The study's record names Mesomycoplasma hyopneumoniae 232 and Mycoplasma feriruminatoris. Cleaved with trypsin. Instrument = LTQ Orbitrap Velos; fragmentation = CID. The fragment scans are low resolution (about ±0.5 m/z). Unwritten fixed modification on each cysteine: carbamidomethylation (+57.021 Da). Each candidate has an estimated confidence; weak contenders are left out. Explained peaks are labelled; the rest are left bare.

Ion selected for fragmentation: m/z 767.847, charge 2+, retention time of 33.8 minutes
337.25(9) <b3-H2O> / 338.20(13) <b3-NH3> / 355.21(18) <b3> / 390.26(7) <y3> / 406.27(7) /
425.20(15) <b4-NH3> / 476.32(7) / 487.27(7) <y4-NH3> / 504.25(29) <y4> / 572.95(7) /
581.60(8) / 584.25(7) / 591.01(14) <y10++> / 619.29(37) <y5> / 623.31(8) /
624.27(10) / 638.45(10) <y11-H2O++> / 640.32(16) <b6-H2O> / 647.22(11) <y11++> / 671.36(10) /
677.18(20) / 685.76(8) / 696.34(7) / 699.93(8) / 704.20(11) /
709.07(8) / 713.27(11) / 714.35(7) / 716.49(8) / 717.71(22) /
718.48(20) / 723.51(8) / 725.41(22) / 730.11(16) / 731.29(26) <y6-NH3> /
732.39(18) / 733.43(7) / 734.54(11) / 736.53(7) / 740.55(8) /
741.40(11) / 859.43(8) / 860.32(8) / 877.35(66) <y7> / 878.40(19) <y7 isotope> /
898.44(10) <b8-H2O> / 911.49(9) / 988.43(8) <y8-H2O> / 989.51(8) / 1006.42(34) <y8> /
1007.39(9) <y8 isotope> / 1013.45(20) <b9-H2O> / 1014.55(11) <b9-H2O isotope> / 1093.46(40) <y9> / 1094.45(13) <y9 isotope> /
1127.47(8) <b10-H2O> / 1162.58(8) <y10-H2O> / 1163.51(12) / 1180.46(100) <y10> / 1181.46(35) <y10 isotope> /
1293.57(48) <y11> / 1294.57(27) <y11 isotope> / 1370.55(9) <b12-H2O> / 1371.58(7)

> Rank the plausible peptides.
QLISSEEEDNNEK, 99%

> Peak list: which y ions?
y3, y4, y5, y7, y8, y9, y10 and y11.

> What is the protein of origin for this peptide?
Protein translocase subunit SecA (secA, Q601A7, Mesomycoplasma hyopneumoniae), residues 946 to 958.

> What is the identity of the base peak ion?
The ion at m/z 1180.46 is y10, corresponding to the last 10 residues (SSEEEDNNEK), charge 1+.

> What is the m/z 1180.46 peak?
m/z 1180.46 is y10: the last 10 residues (SSEEEDNNEK), charge 1+.